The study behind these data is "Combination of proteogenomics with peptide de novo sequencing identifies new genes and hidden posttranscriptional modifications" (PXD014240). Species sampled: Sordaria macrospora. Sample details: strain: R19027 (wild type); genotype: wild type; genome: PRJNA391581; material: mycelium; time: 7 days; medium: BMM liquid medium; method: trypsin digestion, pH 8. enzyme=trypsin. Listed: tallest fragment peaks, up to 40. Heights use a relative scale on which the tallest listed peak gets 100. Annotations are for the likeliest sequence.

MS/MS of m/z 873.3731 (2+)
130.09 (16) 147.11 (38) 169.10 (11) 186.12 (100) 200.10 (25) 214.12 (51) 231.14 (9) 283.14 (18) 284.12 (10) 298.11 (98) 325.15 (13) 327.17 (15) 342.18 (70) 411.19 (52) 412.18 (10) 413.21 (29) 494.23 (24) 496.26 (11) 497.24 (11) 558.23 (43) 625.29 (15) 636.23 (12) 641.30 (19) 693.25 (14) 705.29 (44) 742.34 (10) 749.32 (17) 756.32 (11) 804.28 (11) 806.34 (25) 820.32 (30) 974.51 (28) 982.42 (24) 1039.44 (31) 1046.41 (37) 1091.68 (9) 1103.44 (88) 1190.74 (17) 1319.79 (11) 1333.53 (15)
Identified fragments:
ion	m/z
y(1) +K	147.11
y(2) +C[Trioxidation]	298.11
y(3) +I	411.19
y(4) +M[Oxidation]	558.23
y(5) +F	705.29
y(6) +D	820.32
y(8) +PE	1046.41
y(9) +G	1103.44
y(11) +TE	1333.53
b(2) +NV	214.12
b(3) +Q	342.18
b(4) +A	413.21
y(1)-NH3	130.09
y(4)-CH4SO	494.23
y(5)-CH4SO	641.30
y(6)-CH4SO	756.32
y(8)-CH4SO	982.42
y(9)-CH4SO	1039.44
b(3)-NH3	325.15
b(5)-H2O	496.26
b(5)-NH3	497.24
b(6)-H2O	625.29
a(2)	186.12
internal-QA	200.10
internal-EGP	284.12
internal-PEDFM[Oxidation]	636.23
internal-PEDFM[Oxidation]I	749.32
ID: NVQATEGPEDFM[Oxidation]IC[Trioxidation]K
Probability correct: 90%
Monoisotopic mass: 1744.7284 Da | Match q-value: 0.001 | From protein: Heat shock protein Hsp88 (SMACR_01721, A0A8S8ZYJ1) | Location: 467-481 | Species: Sordaria macrospora | Observed mass: 1744.732 Da | Residues whose order the peaks leave open: N1-V2, T5-E6, P8-E9